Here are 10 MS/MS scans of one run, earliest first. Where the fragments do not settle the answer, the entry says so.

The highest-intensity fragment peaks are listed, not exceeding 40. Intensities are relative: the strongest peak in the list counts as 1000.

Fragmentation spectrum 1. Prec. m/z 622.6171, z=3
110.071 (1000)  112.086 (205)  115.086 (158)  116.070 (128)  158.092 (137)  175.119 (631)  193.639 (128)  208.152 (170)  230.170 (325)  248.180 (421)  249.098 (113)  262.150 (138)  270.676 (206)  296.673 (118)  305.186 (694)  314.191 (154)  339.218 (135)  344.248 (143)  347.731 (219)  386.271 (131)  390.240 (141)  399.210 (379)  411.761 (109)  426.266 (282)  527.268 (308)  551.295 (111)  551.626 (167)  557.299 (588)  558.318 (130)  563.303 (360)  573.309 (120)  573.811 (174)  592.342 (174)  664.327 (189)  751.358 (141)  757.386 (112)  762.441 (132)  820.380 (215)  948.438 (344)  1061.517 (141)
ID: [+229.1629]-RGPS[+79.9663]LGAS[+79.9663]SHQHSR
Posterior probability: 90%
Competing matches: [+229.1629]-RGPS[+79.9663]LGASS[+79.9663]HQHSR, probability 10%
These differ only in where the modification sits.
Modifications: a TMT 6/10/11-plex tag on the N-terminus, phosphorylation on S4 and phosphorylation on S8
Calculated mass: 1864.8298 Da
Precursor error: -0.2 ppm
From protein: Histone H3-like centromeric protein A (CENPA, P49450)
Assignments under the best match: 110.071 -> immonium H, 112.086 -> immonium R-NH3, 158.092 -> y1-NH3, 175.119 -> y1, 193.639 -> b1^2+, 230.170 -> intact tag, 262.150 -> y2, 270.676 -> b3^2+, 305.186 -> b4-H3PO4^2+, 386.271 -> b1, 390.240 -> b6-H3PO4^2+, 399.210 -> y3, 426.266 -> b2-NH3, 527.268 -> y4, 664.327 -> y5, 751.358 -> y6, 820.380 -> y7-H3PO4, 948.438 -> y9-H3PO4, 1061.517 -> y10-H3PO4

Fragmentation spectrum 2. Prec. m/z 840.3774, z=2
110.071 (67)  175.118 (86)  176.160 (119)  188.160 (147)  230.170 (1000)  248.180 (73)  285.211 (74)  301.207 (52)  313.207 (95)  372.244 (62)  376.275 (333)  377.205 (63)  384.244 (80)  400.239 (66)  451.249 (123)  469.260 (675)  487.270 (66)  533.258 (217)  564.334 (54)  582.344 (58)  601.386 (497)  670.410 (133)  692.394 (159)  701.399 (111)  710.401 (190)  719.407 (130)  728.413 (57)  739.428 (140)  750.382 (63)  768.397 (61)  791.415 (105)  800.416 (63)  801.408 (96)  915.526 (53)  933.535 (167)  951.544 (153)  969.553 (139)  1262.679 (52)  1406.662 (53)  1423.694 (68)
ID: [+229.1629]-M[+15.9949]SS[+79.9663]PPSS[+79.9663]PQK[+229.1629]
Posterior probability: 80%
Competing matches: [+229.1629]-M[+15.9949]S[+79.9663]SPPSS[+79.9663]PQK[+229.1629], probability 15%
These differ only in where the modification sits.
From protein: Fibronectin type-III domain-containing protein 3A (FNDC3A, Q9Y2H6)
Assignments under the best match: 230.170 -> intact tag, 376.275 -> y1, 377.205 -> b1, 400.239 -> b2-CH4SO, 533.258 -> b3-H3PO4, 601.386 -> y3, 670.410 -> y4-H3PO4, 750.382 -> y4-H2O, 768.397 -> y4, 951.544 -> y7-H3PO4

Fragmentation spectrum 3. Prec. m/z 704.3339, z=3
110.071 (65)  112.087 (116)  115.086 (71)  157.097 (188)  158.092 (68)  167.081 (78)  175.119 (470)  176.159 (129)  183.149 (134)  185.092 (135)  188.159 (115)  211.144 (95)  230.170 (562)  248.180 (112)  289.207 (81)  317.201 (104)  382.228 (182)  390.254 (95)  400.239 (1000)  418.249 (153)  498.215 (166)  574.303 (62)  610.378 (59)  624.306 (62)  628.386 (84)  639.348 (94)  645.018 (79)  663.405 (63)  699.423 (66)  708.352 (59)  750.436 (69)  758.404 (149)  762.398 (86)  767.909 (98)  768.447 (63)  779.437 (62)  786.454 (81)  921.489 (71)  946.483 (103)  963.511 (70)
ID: [+229.1629]-STPLAS[+79.9663]PSPSPGRS[+79.9663]PQR
Posterior probability: 35%
Competing matches: [+229.1629]-STPLASPS[+79.9663]PSPGRS[+79.9663]PQR, probability 30%; [+229.1629]-ST[+79.9663]PLASPSPSPGRS[+79.9663]PQR, probability 10%; [+229.1629]-STPLASPSPS[+79.9663]PGRS[+79.9663]PQR, probability 5%; something unlisted, probability 20%
These differ only in where the modification sits.
From protein: Protein ELYS (AHCTF1, Q8WYP5)
Assignments under the best match: 112.087 -> immonium R-NH3, 157.097 -> int(PS-CO), 158.092 -> y1-NH3, 167.081 -> int(PS-H2O), 175.119 -> y1, 183.149 -> int(PL-CO), 185.092 -> int(PS), 211.144 -> int(PL), 230.170 -> intact tag, 289.207 -> a1, 317.201 -> b1, 390.254 -> a2, 400.239 -> b2-H2O, 418.249 -> b2, 574.303 -> y11-H3PO4^2+, 610.378 -> b4-H2O, 628.386 -> b4, 699.423 -> b5, 768.447 -> b6-H3PO4, 963.511 -> y9-H3PO4

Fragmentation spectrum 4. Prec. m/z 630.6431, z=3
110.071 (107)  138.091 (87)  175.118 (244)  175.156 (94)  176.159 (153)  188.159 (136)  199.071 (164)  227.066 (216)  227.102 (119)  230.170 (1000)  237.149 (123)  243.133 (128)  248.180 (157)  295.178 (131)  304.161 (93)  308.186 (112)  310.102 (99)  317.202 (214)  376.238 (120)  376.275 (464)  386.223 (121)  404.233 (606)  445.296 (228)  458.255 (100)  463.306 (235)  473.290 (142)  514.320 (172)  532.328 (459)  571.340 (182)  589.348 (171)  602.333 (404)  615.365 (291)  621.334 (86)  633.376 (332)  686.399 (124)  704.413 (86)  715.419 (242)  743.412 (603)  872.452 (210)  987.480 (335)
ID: [+229.1629]-SSPELEDTATS[+79.9663]SK[+229.1629]
Posterior probability: 70%
Competing matches: [+229.1629]-SSPELEDTATSS[+79.9663]K[+229.1629], probability 25%
These differ only in where the modification sits.
From protein: Proliferation marker protein Ki-67 (MKI67, P46013)
Assignments under the best match: 227.102 -> int(PE), 230.170 -> intact tag, 243.133 -> int(EL), 317.202 -> b1, 376.238 -> a2, 376.275 -> y1, 386.223 -> b2-H2O, 404.233 -> b2, 445.296 -> y2-H2O, 463.306 -> y2, 473.290 -> a3, 532.328 -> y3-H3PO4, 633.376 -> y4-H3PO4, 704.413 -> y5-H3PO4, 715.419 -> a5, 743.412 -> b5, 872.452 -> b6, 987.480 -> b7

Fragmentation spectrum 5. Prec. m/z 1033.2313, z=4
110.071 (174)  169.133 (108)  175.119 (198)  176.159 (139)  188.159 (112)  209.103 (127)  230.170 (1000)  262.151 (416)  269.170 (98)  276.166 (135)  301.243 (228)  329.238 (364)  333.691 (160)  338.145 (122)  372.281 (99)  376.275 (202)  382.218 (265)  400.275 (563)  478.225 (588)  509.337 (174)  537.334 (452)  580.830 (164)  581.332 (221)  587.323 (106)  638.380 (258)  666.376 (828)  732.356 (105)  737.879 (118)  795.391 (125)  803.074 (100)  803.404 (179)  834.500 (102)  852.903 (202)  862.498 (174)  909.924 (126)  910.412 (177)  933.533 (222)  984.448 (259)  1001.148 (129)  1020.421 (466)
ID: [+229.1629]-VAHEPVAPPEDK[+229.1629]ES[+79.9663]ESEAK[+229.1629]VDGETAS[+79.9663]DSESR
Posterior probability: 25%
Competing matches: [+229.1629]-VAHEPVAPPEDK[+229.1629]ESES[+79.9663]EAK[+229.1629]VDGETAS[+79.9663]DSESR, probability 25%; [+229.1629]-VAHEPVAPPEDK[+229.1629]ES[+79.9663]ESEAK[+229.1629]VDGET[+79.9663]ASDSESR, probability 20%; [+229.1629]-VAHEPVAPPEDK[+229.1629]ESES[+79.9663]EAK[+229.1629]VDGET[+79.9663]ASDSESR, probability 15%
These differ only in where the modification sits.
From protein: Phosphatidate cytidylyltransferase 2 (CDS2, O95674)
Assignments under the best match: 110.071 -> immonium H, 175.119 -> y1, 209.103 -> int(AH), 230.170 -> intact tag, 262.151 -> y2, 269.170 -> b3^2+, 301.243 -> a1, 329.238 -> b1, 333.691 -> b4^2+, 338.145 -> int(AHE), 372.281 -> a2, 382.218 -> b5^2+, 400.275 -> b2, 478.225 -> y4, 509.337 -> a3, 537.334 -> b3, 638.380 -> a4, 666.376 -> b4, 834.500 -> a6, 862.498 -> b6, 933.533 -> b7, 1020.421 -> y10-H3PO4

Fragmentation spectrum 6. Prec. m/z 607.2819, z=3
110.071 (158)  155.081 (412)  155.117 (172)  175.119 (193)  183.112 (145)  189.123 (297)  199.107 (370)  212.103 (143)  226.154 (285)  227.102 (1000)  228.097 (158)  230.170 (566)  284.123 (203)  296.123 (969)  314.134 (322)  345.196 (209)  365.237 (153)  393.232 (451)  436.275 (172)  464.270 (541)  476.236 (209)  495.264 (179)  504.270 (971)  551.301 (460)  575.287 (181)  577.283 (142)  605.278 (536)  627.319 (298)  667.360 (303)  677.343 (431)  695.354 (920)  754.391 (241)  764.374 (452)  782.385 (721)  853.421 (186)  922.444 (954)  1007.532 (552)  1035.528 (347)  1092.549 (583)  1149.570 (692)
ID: [+229.1629]-YASGSSAS[+79.9663]LGGPESAVA
Posterior probability: 99%
Competing matches: n/a
Modifications: a TMT 6/10/11-plex tag on the N-terminus and phosphorylation on S8
Calculated mass: 1818.8240 Da
Precursor error: -0.1 ppm
From protein: Plectin (PLEC, Q15149)
Assignments: 155.081 -> int(GP), 189.123 -> y2, 199.107 -> int(PE-CO), 212.103 -> int(GGP), 227.102 -> int(PE), 230.170 -> intact tag, 284.123 -> int(GPE), 296.123 -> int(PES-H2O), 314.134 -> int(PES), 365.237 -> a1, 393.232 -> b1, 436.275 -> a2, 464.270 -> b2, 476.236 -> y5, 551.301 -> b3, 667.360 -> a5, 677.343 -> b5-H2O, 695.354 -> b5, 754.391 -> a6, 764.374 -> b6-H2O, 782.385 -> b6, 853.421 -> b7, 922.444 -> b8-H3PO4, 1035.528 -> b9-H3PO4, 1092.549 -> b10-H3PO4, 1149.570 -> b11-H3PO4

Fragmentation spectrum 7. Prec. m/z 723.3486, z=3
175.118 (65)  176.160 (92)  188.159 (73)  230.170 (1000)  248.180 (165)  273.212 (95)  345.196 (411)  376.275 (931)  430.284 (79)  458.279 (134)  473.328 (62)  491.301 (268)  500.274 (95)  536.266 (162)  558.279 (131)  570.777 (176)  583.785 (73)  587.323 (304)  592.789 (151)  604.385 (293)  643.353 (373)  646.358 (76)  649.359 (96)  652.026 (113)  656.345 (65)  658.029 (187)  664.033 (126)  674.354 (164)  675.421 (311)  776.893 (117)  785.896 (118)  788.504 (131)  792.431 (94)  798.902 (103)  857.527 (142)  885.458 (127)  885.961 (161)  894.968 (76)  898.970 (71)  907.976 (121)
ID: [+229.1629]-DLESTS[+79.9663]RDS[+79.9663]LALDK[+229.1629]
Posterior probability: 65%
Competing matches: [+229.1629]-DLEST[+79.9663]SRDS[+79.9663]LALDK[+229.1629], probability 25%
These differ only in where the modification sits.
From protein: Zinc finger CCCH domain-containing protein 13 (ZC3H13, Q5T200)
Assignments under the best match: 230.170 -> intact tag, 345.196 -> b1, 376.275 -> y1, 430.284 -> a2, 458.279 -> b2, 491.301 -> y2, 558.279 -> b8-H3PO4^2+, 587.323 -> b3, 604.385 -> y3, 646.358 -> a4, 656.345 -> b4-H2O, 674.354 -> b4, 675.421 -> y4, 788.504 -> y5, 857.527 -> y6-H3PO4

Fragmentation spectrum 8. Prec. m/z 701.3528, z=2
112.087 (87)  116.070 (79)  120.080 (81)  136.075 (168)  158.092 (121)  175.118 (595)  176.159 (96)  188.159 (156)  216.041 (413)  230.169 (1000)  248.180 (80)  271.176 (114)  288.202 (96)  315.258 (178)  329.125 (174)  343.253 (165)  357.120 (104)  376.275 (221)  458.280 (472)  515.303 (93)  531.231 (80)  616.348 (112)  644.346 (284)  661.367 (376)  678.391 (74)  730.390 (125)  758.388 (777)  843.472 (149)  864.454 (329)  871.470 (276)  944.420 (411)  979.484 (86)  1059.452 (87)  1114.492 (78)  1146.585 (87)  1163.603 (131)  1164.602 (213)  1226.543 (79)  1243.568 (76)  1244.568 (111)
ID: [+229.1629]-LDGENIY[+79.9663]IR
Posterior probability: 99%
Competing matches: n/a
Modifications: a TMT 6/10/11-plex tag on the N-terminus and phosphorylation on Y7
Calculated mass: 1400.6904 Da
Precursor error: +0.5 ppm
From protein: Protein 4.1 (EPB41, P11171)
Assignments: 112.087 -> immonium R-NH3, 136.075 -> immonium Y, 158.092 -> y1-NH3, 175.118 -> y1, 216.041 -> immonium Y(ph), 230.169 -> intact tag, 271.176 -> y2-NH3, 288.202 -> y2, 315.258 -> a1, 329.125 -> int(IY[+79.9663]-CO), 343.253 -> b1, 357.120 -> int(IY[+79.9663]), 458.280 -> b2, 515.303 -> b3, 531.231 -> y3, 616.348 -> a4, 644.346 -> b4, 730.390 -> a5, 758.388 -> b5, 843.472 -> a6, 871.470 -> b6, 944.420 -> y7, 1059.452 -> y8, 1114.492 -> b7

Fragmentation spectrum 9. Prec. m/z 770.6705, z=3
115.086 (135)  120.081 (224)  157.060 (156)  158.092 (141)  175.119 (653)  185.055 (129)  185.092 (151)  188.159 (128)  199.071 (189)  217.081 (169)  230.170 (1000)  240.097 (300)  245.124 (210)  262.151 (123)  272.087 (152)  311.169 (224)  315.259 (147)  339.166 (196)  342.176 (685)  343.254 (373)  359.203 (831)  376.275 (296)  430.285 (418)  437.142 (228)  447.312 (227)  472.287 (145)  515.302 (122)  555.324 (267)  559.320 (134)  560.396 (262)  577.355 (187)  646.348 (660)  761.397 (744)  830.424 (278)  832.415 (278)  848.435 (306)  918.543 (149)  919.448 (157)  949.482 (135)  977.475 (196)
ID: [+229.1629]-LSFS[+79.9663]DSESDNSADSSLPSR
Posterior probability: 80%
Competing matches: [+229.1629]-LSFSDS[+79.9663]ESDNSADSSLPSR, probability 15%
These differ only in where the modification sits.
From protein: Protein ENL (MLLT1, Q03111)
Assignments under the best match: 120.081 -> immonium F, 158.092 -> y1-NH3, 175.119 -> y1, 185.092 -> int(PS), 199.071 -> int(SE-H2O), 217.081 -> int(SE), 230.170 -> intact tag, 245.124 -> y2-NH3, 262.151 -> y2, 315.259 -> a1, 342.176 -> y3-NH3, 343.254 -> b1, 359.203 -> y3, 430.285 -> b2, 472.287 -> y4, 559.320 -> y5, 577.355 -> b3, 646.348 -> y6, 761.397 -> b5-H3PO4, 832.415 -> y8, 848.435 -> b6-H3PO4, 919.448 -> y9, 977.475 -> b7-H3PO4

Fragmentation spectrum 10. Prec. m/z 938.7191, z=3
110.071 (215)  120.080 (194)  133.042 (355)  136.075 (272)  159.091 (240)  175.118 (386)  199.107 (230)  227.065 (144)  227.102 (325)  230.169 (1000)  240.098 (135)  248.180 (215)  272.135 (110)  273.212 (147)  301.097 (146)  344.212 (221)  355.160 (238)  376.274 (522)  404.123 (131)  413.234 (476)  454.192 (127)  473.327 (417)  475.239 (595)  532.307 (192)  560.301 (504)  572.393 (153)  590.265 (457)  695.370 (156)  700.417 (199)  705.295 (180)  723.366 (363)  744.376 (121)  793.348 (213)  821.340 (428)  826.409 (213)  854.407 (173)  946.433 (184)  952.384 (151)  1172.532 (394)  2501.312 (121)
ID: [+229.1629]-NS[+79.9663]FYMGTC[+57.0215]QDEPEQLDDWNR
Posterior probability: 99%
Competing matches: n/a
Modifications: a TMT 6/10/11-plex tag on the N-terminus, phosphorylation on S2 and carbamidomethylation on C8
Calculated mass: 2813.1302 Da
Precursor error: +1.9 ppm
From protein: Nuclear mitotic apparatus protein 1 (NUMA1, Q14980)
Assignments: 120.080 -> immonium F, 133.042 -> immonium C(cam), 136.075 -> immonium Y, 159.091 -> immonium W, 175.118 -> y1, 199.107 -> int(EP-CO), 227.102 -> int(EP), 230.169 -> intact tag, 272.135 -> y2-NH3, 344.212 -> b1, 355.160 -> int(PEQ), 404.123 -> int(C[+57.0215]QD), 413.234 -> b2-H3PO4, 475.239 -> y3, 560.301 -> b3-H3PO4, 590.265 -> y4, 705.295 -> y5, 723.366 -> b4-H3PO4, 793.348 -> a4, 821.340 -> b4, 854.407 -> b5-H3PO4, 946.433 -> y7, 952.384 -> b5, 1172.532 -> y9

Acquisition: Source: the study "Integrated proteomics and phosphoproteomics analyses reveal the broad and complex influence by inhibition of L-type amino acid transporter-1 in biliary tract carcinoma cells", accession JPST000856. Sample organism: Homo sapiens. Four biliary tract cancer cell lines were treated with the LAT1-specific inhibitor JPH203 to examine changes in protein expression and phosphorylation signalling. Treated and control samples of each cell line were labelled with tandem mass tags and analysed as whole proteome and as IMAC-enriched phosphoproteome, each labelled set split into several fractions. Conditions of this sample: strain: KKU-213; material: biliary tract cancer cells; extract: IMAC phosphopeptide enrichment. The peptides come from proteins digested with trypsin. Spectra were acquired on Q Exactive.